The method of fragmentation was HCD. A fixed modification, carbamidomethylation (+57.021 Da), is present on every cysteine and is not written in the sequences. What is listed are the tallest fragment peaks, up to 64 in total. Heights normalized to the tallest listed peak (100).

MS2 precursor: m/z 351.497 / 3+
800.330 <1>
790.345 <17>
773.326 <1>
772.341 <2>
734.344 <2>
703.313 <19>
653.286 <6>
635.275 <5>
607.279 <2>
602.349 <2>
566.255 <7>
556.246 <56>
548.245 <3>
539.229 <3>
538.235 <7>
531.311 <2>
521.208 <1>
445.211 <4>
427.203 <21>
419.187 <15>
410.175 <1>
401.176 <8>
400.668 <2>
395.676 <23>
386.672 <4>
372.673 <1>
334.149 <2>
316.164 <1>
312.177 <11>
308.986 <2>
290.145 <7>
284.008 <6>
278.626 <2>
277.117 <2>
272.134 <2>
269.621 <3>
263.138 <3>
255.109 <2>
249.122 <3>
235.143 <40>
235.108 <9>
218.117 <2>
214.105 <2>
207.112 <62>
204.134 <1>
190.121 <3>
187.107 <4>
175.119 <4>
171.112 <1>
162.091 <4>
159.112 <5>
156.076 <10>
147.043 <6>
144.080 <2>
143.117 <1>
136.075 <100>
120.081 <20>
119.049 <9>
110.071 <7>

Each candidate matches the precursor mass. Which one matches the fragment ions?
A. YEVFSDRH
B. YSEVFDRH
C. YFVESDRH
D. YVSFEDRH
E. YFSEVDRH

Choose D, YVSFEDRH. Matching the b and y ions to the spectrum gives 5 for A, 5 for B, 5 for C, 11 for D and 5 for E.

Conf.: 0.99
Ions assigned: 110.071: Imm-H, 120.081: Imm-F, 136.075: Imm-Y, 156.076: y1, 159.112: int VS-CO, 187.107: int VS, 214.105: y3 2+, 235.108: y5 3+, 235.143: a2, 249.122: int FE-CO, 263.138: b2, 269.621: y4-H2O 2+, 272.134: int DR, 277.117: int FE, 278.626: y4 2+, 312.177: y2, 386.672: y6-H2O 2+, 395.676: y6 2+, 401.176: int EDR, 410.175: y3-NH3, 427.203: y3, 445.211: y7 2+, 538.235: y4-H2O, 548.245: int FEDR, 556.246: y4, 703.313: y5, 772.341: y6-H2O, 773.326: y6-NH3, 790.345: y6